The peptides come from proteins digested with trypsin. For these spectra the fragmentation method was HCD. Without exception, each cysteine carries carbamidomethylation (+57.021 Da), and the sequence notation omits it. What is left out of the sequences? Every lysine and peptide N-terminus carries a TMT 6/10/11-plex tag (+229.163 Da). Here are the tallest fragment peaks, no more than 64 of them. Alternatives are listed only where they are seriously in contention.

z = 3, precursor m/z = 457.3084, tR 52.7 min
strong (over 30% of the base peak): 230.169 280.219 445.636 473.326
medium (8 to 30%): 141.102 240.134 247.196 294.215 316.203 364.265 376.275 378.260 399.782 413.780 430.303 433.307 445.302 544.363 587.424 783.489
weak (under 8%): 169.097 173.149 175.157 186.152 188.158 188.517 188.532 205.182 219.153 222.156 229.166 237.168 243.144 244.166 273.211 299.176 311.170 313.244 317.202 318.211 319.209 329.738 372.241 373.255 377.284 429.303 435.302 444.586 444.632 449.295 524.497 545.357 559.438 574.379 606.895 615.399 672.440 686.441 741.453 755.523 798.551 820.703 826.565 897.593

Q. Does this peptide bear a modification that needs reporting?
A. No, none to report.

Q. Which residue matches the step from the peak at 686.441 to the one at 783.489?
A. It works out to 97.048, which fits proline (P) (residue mass 97.053).

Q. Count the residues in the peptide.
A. Residue count: 7.

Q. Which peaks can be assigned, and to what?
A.
230.17 → cleaved tag
237.17 → y2(2+)
240.13 → internal PAA
294.22 → b1(2+)
311.17 → internal PAAA
376.28 → y1
377.28 → y1 13C
378.26 → b3(2+)
413.78 → b4(2+)
449.30 → b5(2+)
473.33 → y2
544.36 → y3
559.44 → a1
587.42 → b1
615.40 → y4
686.44 → y5
755.52 → b3
783.49 → y6
798.55 → a4
826.57 → b4
897.59 → b5

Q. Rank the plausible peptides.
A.
#1 KPAAAPK, probability 0.99

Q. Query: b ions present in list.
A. b1, b3, b4 and b5.

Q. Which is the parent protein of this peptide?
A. Histone H1 (A0A671VCQ7), residues 131 to 137.

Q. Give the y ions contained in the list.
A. y1, y2, y3, y4, y5 and y6.